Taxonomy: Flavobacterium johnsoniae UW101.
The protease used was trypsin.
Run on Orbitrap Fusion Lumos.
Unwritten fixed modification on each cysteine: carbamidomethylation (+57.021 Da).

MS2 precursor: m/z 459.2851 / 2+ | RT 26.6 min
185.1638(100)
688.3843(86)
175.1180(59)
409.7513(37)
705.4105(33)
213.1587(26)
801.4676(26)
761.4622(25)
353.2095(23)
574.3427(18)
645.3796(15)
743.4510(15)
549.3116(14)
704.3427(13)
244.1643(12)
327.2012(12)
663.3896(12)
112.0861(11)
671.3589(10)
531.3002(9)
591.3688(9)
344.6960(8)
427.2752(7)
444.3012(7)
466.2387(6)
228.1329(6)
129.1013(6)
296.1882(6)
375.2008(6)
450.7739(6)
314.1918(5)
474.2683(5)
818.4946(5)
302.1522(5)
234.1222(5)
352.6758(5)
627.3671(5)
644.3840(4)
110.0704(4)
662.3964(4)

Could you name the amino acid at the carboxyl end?
R, that is, arginine.

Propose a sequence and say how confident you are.
#1 VINFLRR, high

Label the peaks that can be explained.
| m/z | ion |
|---|---|
| 112.09 | imm R-NH3 |
| 175.12 | y1+ |
| 185.16 | a2+ |
| 213.16 | b2+ |
| 228.13 | internal IN |
| 296.19 | y4++ |
| 314.19 | y2-NH3+ |
| 327.20 | b3+ |
| 344.70 | y5-NH3++ |
| 353.21 | y5++ |
| 375.20 | internal INF |
| 409.75 | y6++ |
| 427.28 | y3-NH3+ |
| 444.30 | y3+ |
| 450.77 | prec-NH3++ |
| 474.27 | b4+ |
| 531.30 | internal NFLR |
| 574.34 | y4-NH3+ |
| 591.37 | y4+ |
| 688.38 | y5-NH3+ |
| 705.41 | y5+ |
| 743.45 | b6+ |
| 801.47 | y6-NH3+ |
| 818.49 | y6+ |

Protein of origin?
Phospho-N-acetylmuramoyl-pentapeptide-transferase (mraY, A5FIY0), residues 46 to 52.

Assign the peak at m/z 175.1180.
At m/z 175.1180: y1+, corresponding to the last residue (R), charge 1+.

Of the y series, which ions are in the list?
y1, y3, y4, y5 and y6.